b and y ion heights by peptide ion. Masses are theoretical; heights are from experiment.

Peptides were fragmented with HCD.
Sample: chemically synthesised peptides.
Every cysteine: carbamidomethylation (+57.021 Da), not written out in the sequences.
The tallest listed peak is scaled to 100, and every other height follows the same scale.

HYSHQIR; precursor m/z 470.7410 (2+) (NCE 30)
175.12 27 y1
277.16 3 y4++
288.20 6 y2
301.13 43 b2
327.14 2 b5++
388.16 2 b3
402.21 11 y6++
416.26 5 y3
553.32 11 y4
640.35 100 y5
766.36 2 b6
803.42 72 y6

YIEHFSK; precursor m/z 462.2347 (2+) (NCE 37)
147.11 31 y1
234.14 40 y2
259.64 4 y4++
277.15 16 b2
380.70 6 y6++
381.21 100 y3
406.20 2 b3
518.27 56 y4
543.26 8 b4
647.31 70 y5
690.32 2 b5
760.40 35 y6

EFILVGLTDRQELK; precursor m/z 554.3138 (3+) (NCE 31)
147.11 32 y1
260.20 24 y2
277.12 17 b2
390.20 6 b3
501.78 5 y8++
530.29 100 y9++
579.83 99 y10++
636.37 96 y11++
673.40 7 y5
692.91 46 y12++
889.47 14 y7
1059.58 14 y9

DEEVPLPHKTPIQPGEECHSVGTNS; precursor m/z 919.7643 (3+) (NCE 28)
106.05 2 y1
220.09 6 y2
245.08 35 b2
374.12 100 b3
378.16 3 y4
473.19 24 b4
477.23 3 y5
560.22 3 y10++
570.24 5 b5
637.26 19 y12++
678.86 3 b12++
683.32 3 b6
701.32 3 y7
742.89 10 b13++
806.36 3 y15++
989.46 2 y18++
990.39 3 y9
1028.99 5 b18++
1037.98 30 y19++
1094.53 3 y20++
1141.03 4 b20++
1143.05 59 y21++
1146.58 3 b10
1192.59 2 y22++
1273.51 23 y12
1484.77 2 b13

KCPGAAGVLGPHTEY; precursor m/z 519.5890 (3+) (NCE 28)
182.08 37 y1
289.13 5 b2
293.14 7 b6++
321.66 20 b7++
352.16 6 y6++
371.19 17 b8++
408.70 34 y7++
427.73 6 b9++
456.24 3 b10++
458.23 2 y8++
514.24 11 b5
549.23 11 y4
585.28 8 b6
586.29 2 y12++
623.82 4 b13++
642.30 100 b7
646.28 26 y5
688.34 14 b14++
703.30 77 y6
741.37 82 b8
816.39 65 y7
854.46 3 b9
915.46 2 y8
972.48 4 y9

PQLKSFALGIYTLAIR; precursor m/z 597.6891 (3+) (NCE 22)
175.12 3 y1
226.12 3 b2
288.20 3 y2
359.24 16 y3
368.72 22 y6++
386.72 4 b7++
425.26 5 y7++
443.26 25 b8++
471.77 28 b9++
472.32 17 y4
510.32 4 y9++
528.32 81 b10++
573.37 52 y5
609.85 23 b11++
660.37 16 b12++
716.91 5 b13++
736.44 100 y6
772.44 8 b7
783.47 12 y14++
847.50 4 y15++
849.52 8 y7
885.52 13 b8
906.54 31 y8
942.54 27 b9
1055.62 17 b10

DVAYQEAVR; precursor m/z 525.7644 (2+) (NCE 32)
175.12 11 y1
215.10 54 b2
274.19 4 y2
286.14 20 b3
301.67 1 y5++
345.22 10 y3
383.20 4 y6++
449.20 1 b4
474.27 21 y4
602.33 48 y5
765.39 54 y6
836.43 100 y7

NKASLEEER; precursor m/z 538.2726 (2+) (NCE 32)
175.12 24 y1
243.15 22 b2
304.16 11 y2
314.18 14 b3
433.20 4 y3
481.25 12 y8++
514.30 3 b5
562.25 13 y4
675.33 11 y5
762.36 73 y6
833.40 100 y7

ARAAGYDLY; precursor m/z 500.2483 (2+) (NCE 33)
182.08 26 y1
228.15 1 b2
295.17 3 y2
295.66 1 b6++
299.18 1 b3
353.17 1 b7++
370.22 2 b4
427.24 4 b5
590.30 6 b6
705.33 100 b7
818.42 18 b8

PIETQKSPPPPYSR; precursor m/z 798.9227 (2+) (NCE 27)
175.12 4 y1
211.14 4 b2
340.19 10 b3
441.23 5 b4
441.24 5 b8++
522.27 2 y4
569.29 17 b5
619.32 6 y5
629.33 12 y11++
693.85 12 y12++
697.39 28 b6
716.37 11 y6
784.42 42 b7
813.43 100 y7
881.47 6 b8
900.46 61 y8
1028.55 22 y9
1156.61 8 y10
1257.66 6 y11

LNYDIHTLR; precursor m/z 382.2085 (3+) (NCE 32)
175.12 46 y1
228.13 8 b2
263.66 69 y4++
288.20 18 y2
320.20 24 y5++
377.71 18 y6++
389.25 77 y3
459.25 14 y7++
526.31 100 y4
639.39 47 y5
754.42 60 y6
917.48 6 y7